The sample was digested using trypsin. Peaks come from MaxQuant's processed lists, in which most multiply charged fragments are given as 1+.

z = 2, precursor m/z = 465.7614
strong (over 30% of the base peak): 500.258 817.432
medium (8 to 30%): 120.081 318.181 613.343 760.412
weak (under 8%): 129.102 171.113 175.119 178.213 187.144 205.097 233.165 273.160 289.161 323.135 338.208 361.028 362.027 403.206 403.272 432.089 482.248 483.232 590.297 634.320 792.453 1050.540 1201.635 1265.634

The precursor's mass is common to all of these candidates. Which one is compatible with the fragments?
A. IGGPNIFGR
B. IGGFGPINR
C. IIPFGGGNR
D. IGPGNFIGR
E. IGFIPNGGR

Answer: E

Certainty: confident
Fragment matches: 175.119 y1, 289.161 y3, 403.206 y4, 500.258 y5, 613.343 y6, 760.412 y7, 817.432 y8, 171.113 b2, 318.181 b3, 483.232 y5-NH3, 205.097 internal GF, 120.081 immonium F